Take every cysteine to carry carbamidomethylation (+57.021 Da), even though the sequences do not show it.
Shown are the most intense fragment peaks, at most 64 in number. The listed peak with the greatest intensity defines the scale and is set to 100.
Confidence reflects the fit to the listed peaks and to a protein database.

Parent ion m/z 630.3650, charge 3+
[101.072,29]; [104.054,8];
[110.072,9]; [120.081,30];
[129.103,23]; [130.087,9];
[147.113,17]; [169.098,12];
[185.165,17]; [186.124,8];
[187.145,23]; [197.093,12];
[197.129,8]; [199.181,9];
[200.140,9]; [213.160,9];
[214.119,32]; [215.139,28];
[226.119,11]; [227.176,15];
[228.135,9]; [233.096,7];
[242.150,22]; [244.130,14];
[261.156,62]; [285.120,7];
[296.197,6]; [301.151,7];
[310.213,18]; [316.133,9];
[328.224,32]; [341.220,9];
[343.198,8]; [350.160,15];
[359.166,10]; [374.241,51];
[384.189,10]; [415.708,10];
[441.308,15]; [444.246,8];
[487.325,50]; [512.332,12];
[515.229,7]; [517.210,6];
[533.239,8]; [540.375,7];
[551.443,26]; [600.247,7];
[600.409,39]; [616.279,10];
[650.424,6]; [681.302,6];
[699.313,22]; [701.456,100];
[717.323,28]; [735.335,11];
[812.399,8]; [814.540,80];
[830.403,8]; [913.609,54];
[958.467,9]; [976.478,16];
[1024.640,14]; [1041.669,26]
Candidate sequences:
- VNSTMTTLQVLTLLLNK	0.99
Formula: C83H149N21O26S | Calculated mass: 1888.0703 Da | Precursor mass error: +1.5 ppm | Share of listed intensity explained: 83% | Bonds covered: 13 of 16 | Organism: Homo sapiens | Residues whose order the peaks leave open: V1-N2, T4-M5
Matched peaks: 701.456 y6, 814.540 y7, 261.156 y2, 913.609 y8, 374.241 y3, 487.325 y4, 600.409 y5, 214.119 b2, 328.224 internal-LTL, 101.072 imm. Q, 215.139 internal-TL, 717.323 b7-H2O, 1041.669 y9, 129.103 y1-H2O, 187.145 internal-TL-CO, 242.150 internal-LQ, 310.213 internal-LTL-H2O, 185.165 internal-VL-CO, 147.113 y1, 976.478 b9, 441.308 internal-LTLL, 227.176 internal-LL, 1024.640 y9-NH3, 244.130 y2-NH3, 197.093 b2-NH3, 512.332 y9-H2O^2, 735.335 b7, 384.189 b4-H2O, 616.279 b6-H2O, 341.220 internal-LQV, 199.181 internal-LL-CO, 130.087 y1-NH3, 200.140 internal-QV-CO, 228.135 internal-QV, 958.467 b9-H2O, 213.160 internal-VL, 197.129 internal-TL-H2O, 343.198 internal-TLQ, 186.124 a2, 444.246 internal-TTLQ, 104.054 imm. M, 533.239 b5, 830.403 b8-H2O, 515.229 b5-H2O, 233.096 internal-TM, 301.151 b3

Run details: Taxon: Homo sapiens. Conditions of this sample: material: kidney tissue; method: LC-MS/MS, Q Exactive HF. Digest: trypsin. Fragmentation was carried out by HCD.